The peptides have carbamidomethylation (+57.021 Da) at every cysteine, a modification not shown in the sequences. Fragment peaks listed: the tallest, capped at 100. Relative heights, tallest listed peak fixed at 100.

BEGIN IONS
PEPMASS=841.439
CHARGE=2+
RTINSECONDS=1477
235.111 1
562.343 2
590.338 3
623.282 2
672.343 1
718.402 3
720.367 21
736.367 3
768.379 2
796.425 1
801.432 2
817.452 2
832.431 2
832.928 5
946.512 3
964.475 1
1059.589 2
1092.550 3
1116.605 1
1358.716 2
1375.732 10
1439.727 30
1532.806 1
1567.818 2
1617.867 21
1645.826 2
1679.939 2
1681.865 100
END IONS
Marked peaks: 562.343 is a5 | 590.338 is b5 | 623.282 is y6 | 718.402 is b6 | 720.367 is y13++ | 736.367 is y7 | 768.379 is b14++ | 832.431 is parent-H2O++ | 832.928 is parent-NH3++ | 946.512 is b8 | 964.475 is y9 | 1059.589 is b9 | 1092.550 is y10 | 1116.605 is b10 | 1375.732 is y13-CH4SO | 1439.727 is y13 | 1567.818 is y14 | 1681.865 is parent
Call: NKPHIQLDIGSGQM(+15.99)K (high)
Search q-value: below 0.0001 | Observed mass: 1680.863 Da

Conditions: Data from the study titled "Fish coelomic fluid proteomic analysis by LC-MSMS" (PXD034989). Digest: trypsin. The instrument in this experiment was timsTOF Pro.